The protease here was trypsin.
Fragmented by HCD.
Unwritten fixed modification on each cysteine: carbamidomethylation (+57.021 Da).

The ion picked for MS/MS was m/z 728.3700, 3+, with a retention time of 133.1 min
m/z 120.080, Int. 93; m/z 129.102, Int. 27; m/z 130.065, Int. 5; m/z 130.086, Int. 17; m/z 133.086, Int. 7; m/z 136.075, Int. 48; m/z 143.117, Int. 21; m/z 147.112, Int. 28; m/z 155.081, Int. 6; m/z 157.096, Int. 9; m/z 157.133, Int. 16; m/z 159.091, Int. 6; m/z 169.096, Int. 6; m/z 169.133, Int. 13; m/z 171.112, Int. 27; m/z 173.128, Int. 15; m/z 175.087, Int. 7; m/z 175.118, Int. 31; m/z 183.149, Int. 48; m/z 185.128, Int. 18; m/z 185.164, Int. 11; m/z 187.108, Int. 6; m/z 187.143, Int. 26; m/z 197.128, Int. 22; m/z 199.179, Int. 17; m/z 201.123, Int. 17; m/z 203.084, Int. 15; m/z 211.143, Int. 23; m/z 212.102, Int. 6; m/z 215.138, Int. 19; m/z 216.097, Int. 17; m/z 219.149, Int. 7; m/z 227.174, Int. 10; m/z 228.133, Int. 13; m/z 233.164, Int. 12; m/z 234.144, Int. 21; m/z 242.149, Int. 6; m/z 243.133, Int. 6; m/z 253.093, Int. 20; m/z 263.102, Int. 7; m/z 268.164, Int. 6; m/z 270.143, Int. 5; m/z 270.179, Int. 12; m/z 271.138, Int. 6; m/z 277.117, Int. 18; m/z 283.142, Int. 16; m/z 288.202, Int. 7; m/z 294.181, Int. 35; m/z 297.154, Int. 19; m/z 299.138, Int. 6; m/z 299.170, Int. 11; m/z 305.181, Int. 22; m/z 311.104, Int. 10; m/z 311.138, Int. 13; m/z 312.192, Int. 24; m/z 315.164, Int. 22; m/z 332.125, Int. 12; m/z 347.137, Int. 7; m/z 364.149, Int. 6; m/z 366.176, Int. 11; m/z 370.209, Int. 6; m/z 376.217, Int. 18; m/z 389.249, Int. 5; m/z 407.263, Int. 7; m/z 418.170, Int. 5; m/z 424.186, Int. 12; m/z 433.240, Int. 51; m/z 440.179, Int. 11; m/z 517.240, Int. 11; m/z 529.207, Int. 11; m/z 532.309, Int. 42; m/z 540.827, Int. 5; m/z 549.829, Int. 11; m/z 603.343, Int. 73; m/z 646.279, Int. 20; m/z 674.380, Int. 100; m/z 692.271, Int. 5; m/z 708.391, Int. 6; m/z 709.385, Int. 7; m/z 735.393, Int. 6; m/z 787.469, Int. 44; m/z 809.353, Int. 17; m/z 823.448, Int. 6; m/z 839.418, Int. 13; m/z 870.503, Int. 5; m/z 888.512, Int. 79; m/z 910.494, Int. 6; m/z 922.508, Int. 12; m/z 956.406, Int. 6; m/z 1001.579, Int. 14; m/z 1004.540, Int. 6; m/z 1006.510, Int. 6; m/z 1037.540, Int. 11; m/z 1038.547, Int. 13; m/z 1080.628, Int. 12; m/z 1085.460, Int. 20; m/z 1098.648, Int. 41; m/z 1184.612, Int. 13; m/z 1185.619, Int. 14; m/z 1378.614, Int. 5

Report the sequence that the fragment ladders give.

The precursor ion at m/z 728.3700 carries charge 3+, so its neutral mass is 2182.088 Da.

y ladder from the C-terminus, baseline water + proton = 19.018:
y1 147.112: +128.094 = K
y2 234.144: +87.032 = S
y3 305.181: +71.037 = A
y4 376.217: +71.036 = A
y5 433.240: +57.023 = G
y6 532.309: +99.069 = V
y7 603.343: +71.034 = A
y8 674.380: +71.037 = A
y9 787.469: +113.089 = L/I
y10 888.512: +101.043 = T
y12 1098.648: +210.136 = tentatively L/I + P, order unknown
Beyond the last y ion, up to the whole peptide (MH+): 1084.45 = an unassigned stretch

b ions: N-terminus first, starting mass one proton (1.007):
b2 187.108: +186.101 = tentatively S + V, order unknown
b3 315.164: +128.056 = Q
b5 517.240: +202.076 = tentatively A + M, or D + S, or T + T, order unknown
b6 646.279: +129.039 = possibly E
b7 809.353: +163.074 = Y
b8 956.406: +147.053 = F
b9 1085.460: +129.054 = E

These singly charged ions give only part of the sequence: [gap 186.101]Q[gap 202.076][gap 129.039]YFE[gap 210.136]TLAAVGAASK. Mass does not tell L from I, so L stands for either.

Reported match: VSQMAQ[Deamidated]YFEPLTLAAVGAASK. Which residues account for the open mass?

The gap of 186.101 is VS, calculated 186.100.
The gap of 202.076 is MA, calculated 202.078.
The gap of 129.039 is Q[Deamidated], calculated 129.043.
The gap of 210.136 is PL, calculated 210.137.
The peptide's calculated mass is 2182.098 Da.

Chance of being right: 99%
Matched peaks: 674.380: y8, 120.080: imm. F, 888.512: y10, 603.343: y7, 433.240: y5, 136.075: imm. Y, 183.149: internal-PL-CO, 787.469: y9, 532.309: y6, 1098.648: y12, 294.181: internal-PLT-H2O, 147.112: y1, 171.112: internal-AV, 129.102: y1-H2O, 187.143: internal-LT-CO, 312.192: internal-PLT, 211.143: internal-PL, 305.181: y3, 197.128: internal-LT-H2O, 315.164: b3, 234.144: y2, 143.117: internal-AV-CO, 646.279: b6, 1085.460: b9, 297.154: b3-H2O, 215.138: internal-LT, 277.117: internal-FE, 185.128: internal-LA, 376.217: y4, 216.097: internal-SQ, 809.353: b7, 130.086: y1-NH3, 157.133: internal-LA-CO, 283.142: internal-YF-CO, 203.084: internal-MA, 311.138: internal-YF, 228.133: internal-AVG, 332.125: internal-MAQ[Deamidated], 1080.628: y12-H2O, 440.179: internal-Q[Deamidated]YF, 517.240: b5, 549.829: y12++, 299.170: internal-AAVG, 157.096: internal-VG, 175.087: internal-MA-CO, 347.137: internal-SQM, 364.149: internal-AQ[Deamidated]Y, 169.096: b2-H2O, 242.149: internal-AAV, 187.108: b2, 956.406: b8, 1378.614: b12-H2O, 870.503: y10-H2O, 540.827: y12-H2O++